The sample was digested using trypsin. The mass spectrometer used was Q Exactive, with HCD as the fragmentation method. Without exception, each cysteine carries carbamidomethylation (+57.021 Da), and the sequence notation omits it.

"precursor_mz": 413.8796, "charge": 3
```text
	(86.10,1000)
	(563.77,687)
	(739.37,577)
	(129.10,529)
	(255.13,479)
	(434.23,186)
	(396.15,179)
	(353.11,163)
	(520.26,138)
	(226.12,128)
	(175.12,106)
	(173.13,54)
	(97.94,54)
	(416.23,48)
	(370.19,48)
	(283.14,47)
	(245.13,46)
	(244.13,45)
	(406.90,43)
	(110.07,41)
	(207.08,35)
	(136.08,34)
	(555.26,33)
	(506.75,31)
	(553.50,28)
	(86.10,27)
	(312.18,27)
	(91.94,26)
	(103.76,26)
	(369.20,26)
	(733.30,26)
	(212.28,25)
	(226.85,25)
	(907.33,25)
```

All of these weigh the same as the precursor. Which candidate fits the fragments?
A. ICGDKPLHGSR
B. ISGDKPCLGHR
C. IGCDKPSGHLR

(B)
Match counts for b and y ions: 2 for A, 8 for B and 2 for C.

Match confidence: very strong, 99%
Peaks accounted for: 86.10 imm L/I, 110.07 imm H, 173.13 a_2, 175.12 y_1, 244.13 int. DK, 312.18 y_2, 369.20 y_3, 370.19 y_6(2+), 434.23 y_7(2+), 520.26 y_9(2+), 555.26 y_10-NH3(2+), 563.77 y_10(2+), 739.37 y_6